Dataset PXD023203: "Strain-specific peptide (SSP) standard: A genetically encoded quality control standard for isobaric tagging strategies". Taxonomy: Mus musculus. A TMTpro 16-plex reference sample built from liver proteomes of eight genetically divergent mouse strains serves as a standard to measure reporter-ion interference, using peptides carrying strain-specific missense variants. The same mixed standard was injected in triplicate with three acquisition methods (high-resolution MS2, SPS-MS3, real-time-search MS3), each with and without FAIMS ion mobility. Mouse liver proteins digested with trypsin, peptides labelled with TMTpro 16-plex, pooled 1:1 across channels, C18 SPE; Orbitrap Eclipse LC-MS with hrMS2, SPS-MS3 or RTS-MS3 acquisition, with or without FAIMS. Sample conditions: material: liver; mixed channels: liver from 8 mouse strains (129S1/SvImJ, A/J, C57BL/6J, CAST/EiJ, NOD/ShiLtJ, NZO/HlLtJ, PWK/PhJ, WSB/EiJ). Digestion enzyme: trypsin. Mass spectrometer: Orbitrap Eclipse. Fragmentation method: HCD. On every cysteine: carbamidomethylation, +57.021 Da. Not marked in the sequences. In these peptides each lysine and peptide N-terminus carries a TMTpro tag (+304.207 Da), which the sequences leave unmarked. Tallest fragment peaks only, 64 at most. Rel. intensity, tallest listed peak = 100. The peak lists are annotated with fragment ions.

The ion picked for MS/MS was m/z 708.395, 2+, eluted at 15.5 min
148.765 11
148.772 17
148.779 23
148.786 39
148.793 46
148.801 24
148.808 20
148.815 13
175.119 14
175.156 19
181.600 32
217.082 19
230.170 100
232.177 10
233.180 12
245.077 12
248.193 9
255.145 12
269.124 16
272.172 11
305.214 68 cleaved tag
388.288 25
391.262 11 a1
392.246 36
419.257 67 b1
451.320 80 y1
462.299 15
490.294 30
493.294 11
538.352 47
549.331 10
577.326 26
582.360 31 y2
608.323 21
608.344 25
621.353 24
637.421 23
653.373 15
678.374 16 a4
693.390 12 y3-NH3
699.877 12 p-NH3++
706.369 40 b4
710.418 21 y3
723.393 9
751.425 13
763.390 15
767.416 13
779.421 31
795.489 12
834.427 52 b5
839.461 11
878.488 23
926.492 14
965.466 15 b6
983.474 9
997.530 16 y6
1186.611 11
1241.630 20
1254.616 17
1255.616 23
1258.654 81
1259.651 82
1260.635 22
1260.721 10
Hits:
* NTDAQMK	0.90
Calculated mass: 1414.7735 Da
Share of listed intensity explained: 27%
Source protein: Synemin (Synm, Q70IV5)
Protein positions: 438-444
Protein's organism: Mus musculus
Residues the ladder does not order: T2-A4